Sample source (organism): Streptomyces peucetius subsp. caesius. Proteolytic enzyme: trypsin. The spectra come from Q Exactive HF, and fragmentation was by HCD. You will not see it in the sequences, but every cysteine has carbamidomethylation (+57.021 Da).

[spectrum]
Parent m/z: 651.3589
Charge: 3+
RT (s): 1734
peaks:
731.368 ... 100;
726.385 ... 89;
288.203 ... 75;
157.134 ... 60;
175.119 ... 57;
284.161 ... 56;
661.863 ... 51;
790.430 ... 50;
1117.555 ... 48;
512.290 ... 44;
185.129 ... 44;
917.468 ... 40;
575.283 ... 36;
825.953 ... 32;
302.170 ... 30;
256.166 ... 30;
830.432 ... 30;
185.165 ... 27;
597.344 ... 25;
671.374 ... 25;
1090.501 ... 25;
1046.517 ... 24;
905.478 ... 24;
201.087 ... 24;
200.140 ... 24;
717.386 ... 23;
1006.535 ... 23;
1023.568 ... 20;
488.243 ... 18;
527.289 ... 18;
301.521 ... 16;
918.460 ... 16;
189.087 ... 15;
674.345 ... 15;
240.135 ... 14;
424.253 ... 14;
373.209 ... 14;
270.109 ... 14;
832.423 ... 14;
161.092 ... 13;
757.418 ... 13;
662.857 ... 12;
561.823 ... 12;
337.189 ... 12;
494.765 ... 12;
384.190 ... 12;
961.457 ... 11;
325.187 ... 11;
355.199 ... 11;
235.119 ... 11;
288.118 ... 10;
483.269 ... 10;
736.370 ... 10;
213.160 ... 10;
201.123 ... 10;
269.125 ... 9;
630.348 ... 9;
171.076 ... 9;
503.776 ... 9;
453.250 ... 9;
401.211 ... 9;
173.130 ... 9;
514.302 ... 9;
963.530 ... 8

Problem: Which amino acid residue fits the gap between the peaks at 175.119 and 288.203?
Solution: Spacing 113.084 -> leucine or isoleucine (L/I), residue mass 113.084.

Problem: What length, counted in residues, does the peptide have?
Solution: Residue count: 19.

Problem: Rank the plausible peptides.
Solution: TSLAKEEAVPAGAGRPEIR [high, 99%]

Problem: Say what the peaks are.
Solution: 157.134 = int(LA-28), 161.092 = a2, 171.076 = b2-18, 173.130 = int(SL-28), 175.119 = y1, 185.129 = int(LA), 189.087 = b2, 200.140 = int(AK), 201.087 = int(EA), 201.123 = int(SL), 284.161 = b3-18, 288.203 = y2, 302.170 = b3, 325.187 = int(VPAG), 355.199 = b4-18, 373.209 = b4, 503.776 = y10-17^2, 512.290 = y10^2, 514.302 = y4, 561.823 = y11^2, 597.344 = y12^2, 630.348 = b6, 661.863 = y13^2, 717.386 = y14-18^2, 726.385 = y14^2, 790.430 = y15^2, 825.953 = y16^2, 830.432 = b8, 1006.535 = y10-17, 1023.568 = y10

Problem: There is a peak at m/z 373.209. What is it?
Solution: The signal at m/z 373.209 is annotated b4: the first 4 residues (TSLA), charge 1+.

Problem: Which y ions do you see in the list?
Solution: y1, y2, y4, y10, y11, y12, y13, y14, y15 and y16.